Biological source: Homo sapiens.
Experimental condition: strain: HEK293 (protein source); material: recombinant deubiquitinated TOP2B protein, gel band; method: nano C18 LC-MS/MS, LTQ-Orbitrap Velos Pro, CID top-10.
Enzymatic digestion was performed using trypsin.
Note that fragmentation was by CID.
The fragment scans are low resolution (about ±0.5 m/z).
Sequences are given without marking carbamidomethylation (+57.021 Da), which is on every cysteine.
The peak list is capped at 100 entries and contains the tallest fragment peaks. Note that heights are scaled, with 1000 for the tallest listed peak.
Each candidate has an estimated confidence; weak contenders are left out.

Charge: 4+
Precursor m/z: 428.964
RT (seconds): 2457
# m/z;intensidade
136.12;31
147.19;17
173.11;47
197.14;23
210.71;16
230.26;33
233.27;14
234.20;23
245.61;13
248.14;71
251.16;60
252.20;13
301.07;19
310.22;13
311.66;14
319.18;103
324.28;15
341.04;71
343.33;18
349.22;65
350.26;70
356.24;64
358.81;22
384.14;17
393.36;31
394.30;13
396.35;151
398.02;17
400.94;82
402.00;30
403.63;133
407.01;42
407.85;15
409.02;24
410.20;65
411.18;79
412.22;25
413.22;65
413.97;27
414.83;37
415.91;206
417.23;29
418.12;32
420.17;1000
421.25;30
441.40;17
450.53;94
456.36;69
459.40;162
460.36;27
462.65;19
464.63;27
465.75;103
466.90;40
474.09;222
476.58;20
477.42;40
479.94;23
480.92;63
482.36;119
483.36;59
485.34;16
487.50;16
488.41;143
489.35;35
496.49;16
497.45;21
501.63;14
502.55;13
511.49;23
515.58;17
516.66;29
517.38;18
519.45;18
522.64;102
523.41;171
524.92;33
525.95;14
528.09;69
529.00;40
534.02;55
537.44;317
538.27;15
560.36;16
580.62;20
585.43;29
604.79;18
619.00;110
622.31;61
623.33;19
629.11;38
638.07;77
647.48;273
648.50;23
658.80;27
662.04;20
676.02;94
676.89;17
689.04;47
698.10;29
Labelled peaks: y_2 +TK 248.14, y_3 +A 319.18, y_4 +T 420.17, y_8^2+ 450.53, b_2 +LH 251.16, b_9^2+ 537.44, b_10^2+ +Y 619.00, b_11^2+ +G 647.48, Y immonium 136.12
Assignment: LHGLPEQFLYGTATK with a calcium ion in place of two protons (+37.947 Da); the site is not settled
Certainty: fairly confident
Protein: DNA topoisomerase 2-beta (TOP2B, Q02880)